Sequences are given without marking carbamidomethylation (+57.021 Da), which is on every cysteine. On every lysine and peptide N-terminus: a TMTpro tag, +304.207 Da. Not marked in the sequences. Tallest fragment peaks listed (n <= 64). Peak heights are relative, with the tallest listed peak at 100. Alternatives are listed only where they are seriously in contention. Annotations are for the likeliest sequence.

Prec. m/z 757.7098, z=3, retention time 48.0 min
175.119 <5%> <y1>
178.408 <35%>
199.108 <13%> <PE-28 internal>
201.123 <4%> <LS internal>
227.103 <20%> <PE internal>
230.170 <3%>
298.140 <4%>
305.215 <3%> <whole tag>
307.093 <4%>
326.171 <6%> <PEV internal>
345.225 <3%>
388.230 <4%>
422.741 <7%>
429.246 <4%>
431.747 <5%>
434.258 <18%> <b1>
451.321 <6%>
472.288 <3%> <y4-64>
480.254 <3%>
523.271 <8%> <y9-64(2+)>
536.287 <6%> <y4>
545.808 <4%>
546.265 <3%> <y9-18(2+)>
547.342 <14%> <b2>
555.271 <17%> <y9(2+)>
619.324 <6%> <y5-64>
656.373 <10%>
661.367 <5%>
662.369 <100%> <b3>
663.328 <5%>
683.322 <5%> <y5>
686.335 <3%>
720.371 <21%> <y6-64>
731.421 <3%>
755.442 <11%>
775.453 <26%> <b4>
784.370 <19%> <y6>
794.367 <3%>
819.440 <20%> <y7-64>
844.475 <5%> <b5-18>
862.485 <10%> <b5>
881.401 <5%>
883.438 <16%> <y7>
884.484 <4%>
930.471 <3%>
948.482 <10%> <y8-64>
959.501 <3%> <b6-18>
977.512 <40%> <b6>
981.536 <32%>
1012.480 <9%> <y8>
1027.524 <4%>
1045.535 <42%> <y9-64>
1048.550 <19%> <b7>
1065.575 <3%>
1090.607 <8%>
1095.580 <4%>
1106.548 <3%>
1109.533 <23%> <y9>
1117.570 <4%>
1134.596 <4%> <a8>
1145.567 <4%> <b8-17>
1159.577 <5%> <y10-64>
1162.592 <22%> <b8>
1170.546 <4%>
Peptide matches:
1. ELDLSDANPEVTM(+15.99)TM(+15.99)LR (firm, 99%)
Modified residues: oxidation on M13 and oxidation on M15
Mass error: -0.8 ppm
Share of listed intensity explained: 73%
Source protein: Rabankyrin-5 (ANKFY1, Q9P2R3)
Protein positions: 103-119
Species: Homo sapiens
Stretches of unproven order: T14-L16

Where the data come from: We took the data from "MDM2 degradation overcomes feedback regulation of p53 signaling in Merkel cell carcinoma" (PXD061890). organism=Homo sapiens. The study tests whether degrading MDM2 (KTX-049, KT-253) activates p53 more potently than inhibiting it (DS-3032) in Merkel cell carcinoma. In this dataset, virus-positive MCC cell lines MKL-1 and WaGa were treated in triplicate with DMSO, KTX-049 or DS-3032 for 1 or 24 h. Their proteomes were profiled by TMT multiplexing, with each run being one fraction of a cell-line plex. Cells lysed in 8 M urea/EPPS, reduced (TCEP), alkylated (iodoacetamide), methanol-chloroform precipitated, trypsin digested, TMT labelled and fractionated; analysed on Orbitrap Fusion Lumos. For digestion, trypsin was used. The measurements used Orbitrap Fusion Lumos as the mass spectrometer and HCD for fragmentation.